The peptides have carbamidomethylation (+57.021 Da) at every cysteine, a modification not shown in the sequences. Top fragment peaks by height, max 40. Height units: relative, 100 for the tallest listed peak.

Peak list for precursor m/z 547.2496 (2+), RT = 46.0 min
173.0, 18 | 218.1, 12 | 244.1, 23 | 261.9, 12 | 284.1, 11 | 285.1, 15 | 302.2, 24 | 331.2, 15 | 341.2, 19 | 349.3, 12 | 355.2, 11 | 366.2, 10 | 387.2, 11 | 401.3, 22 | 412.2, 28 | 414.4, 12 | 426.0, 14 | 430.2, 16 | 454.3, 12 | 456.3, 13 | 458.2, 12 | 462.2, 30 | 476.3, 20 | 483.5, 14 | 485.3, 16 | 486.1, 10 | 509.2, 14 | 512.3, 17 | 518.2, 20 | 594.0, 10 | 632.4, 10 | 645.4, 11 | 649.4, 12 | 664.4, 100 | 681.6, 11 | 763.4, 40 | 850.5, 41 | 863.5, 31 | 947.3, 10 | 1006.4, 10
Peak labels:
b2+: 173.0
y2+: 218.1
b3+: 244.1
b4+: 331.2
b5-H2O+: 412.2
b5+: 430.2
y4+: 462.2
b7+: 632.4
y6+: 664.4
y7+: 763.4
y8+: 850.5
b10+: 947.3
Peptide call: DGASVMADEAK 0.99
Modifications: none
Molecular formula: C43H72N12O19S
Monoisotopic mass: 1092.4757 Da
Error: +8.1 ppm
Explained intensity: 46%
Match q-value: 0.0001
Order not fixed by the main ion series: D1-G2, M6-A7, D8-E9

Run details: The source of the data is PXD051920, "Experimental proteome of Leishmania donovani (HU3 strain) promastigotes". Organism(s): Leishmania donovani. Experimental condition: strain: HU3; material: promastigote cells; time: mid-logarithmic growth phase; medium: RPMI with 10% fetal bovine serum and hemin. The proteins had been digested by trypsin. Which instrument? LTQ Orbitrap Velos. MS2 resolution: low (0.5 m/z tolerance).